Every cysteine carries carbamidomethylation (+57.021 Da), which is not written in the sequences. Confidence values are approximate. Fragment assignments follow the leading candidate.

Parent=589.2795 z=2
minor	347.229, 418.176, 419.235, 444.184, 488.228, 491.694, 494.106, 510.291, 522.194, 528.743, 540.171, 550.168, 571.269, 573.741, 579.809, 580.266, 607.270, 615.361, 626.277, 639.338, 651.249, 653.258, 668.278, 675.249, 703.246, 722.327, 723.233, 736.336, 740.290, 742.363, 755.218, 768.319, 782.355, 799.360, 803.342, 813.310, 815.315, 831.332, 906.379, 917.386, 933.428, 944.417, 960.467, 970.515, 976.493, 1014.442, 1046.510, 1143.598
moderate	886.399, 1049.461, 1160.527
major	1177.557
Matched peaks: y3 (347.229), y4 (510.291), y5 (639.338), y6 (799.360), y7 (886.399), y8 (1049.461), b5 (668.278), b6 (831.332), b7 (944.417), b4-NH3 (522.194), b5-NH3 (651.249), b6-H2O (813.310), a6 (803.342), p-H2O++ (580.266), p (1177.557)
What it could be:
* KYSCEYISK (almost certain, 99%)
Error: -3.4 ppm | Explained intensity: 70% | Bond coverage: 7 of 8 | Protein's organism: Flavobacterium johnsoniae | Order taken from the database: S8-K9

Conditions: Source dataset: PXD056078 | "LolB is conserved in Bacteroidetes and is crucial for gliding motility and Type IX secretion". Derived from Flavobacterium johnsoniae. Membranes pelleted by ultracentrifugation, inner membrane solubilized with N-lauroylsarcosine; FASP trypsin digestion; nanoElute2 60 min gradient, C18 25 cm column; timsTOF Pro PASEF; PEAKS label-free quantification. Enzyme used for proteolysis: trypsin. Instrument of acquisition: timsTOF Pro.